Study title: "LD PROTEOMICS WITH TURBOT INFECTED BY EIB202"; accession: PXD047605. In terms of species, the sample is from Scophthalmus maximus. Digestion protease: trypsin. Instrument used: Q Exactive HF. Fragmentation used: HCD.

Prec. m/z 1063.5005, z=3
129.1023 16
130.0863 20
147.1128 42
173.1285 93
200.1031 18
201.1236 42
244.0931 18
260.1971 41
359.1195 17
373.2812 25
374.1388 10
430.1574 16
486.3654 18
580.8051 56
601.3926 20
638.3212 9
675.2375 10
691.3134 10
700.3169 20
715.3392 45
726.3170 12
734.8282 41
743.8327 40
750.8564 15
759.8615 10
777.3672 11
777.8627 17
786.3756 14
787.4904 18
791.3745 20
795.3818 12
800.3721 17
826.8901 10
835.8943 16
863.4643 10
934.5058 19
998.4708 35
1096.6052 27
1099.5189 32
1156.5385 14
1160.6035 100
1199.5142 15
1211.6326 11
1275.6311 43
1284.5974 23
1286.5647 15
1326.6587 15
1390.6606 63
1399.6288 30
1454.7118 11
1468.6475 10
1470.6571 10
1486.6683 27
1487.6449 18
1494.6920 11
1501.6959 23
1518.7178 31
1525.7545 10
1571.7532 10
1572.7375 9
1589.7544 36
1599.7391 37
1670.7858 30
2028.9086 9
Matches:
  TVNEDRPWTGQDSLAQDDPEM(+15.99)WDLLLK (confidence 99%)
Modified residues: oxidation on M21 | Precursor neutral mass: 3187.480 Da | Residues whose order the peaks leave open: T1-V2, N3-R6, P7-W8, P19-E20, M21-W22
Peak identities:
mz,ion
129.1023,y1-H2O
130.0863,y1-NH3
147.1128,y1
173.1285,a2
200.1031,internal AQ
201.1236,b2
244.0931,internal NE
260.1971,y2
359.1195,internal NED
373.2812,y3
374.1388,internal PEM(+15.99)
430.1574,internal AQDD
486.3654,y4
580.8051,y9²⁺
601.3926,y5
638.3212,y10²⁺
691.3134,b12-H2O²⁺
700.3169,b12²⁺
715.3392,b6
734.8282,b13-H2O²⁺
743.8327,b13²⁺
750.8564,y12-H2O²⁺
759.8615,y12²⁺
786.3756,y13-H2O²⁺
791.3745,b14-H2O²⁺
795.3818,y13²⁺
800.3721,b14²⁺
826.8901,b15-H2O²⁺
835.8943,b15²⁺
934.5058,y7
998.4708,b8
1096.6052,y9-CH4SO
1099.5189,b9
1156.5385,b10
1160.6035,y9
1211.6326,y10-CH4SO
1275.6311,y10
1284.5974,b11
1326.6587,y11-CH4SO
1390.6606,y11
1399.6288,b12
1454.7118,y12-CH4SO
1468.6475,b13-H2O
1486.6683,b13
1494.6920,y25²⁺
1501.6959,y12-NH3
1518.7178,y12
1525.7545,y13-CH4SO
1571.7532,y13-H2O
1572.7375,y13-NH3
1589.7544,y13
1599.7391,b14
1670.7858,b15
2028.9086,b18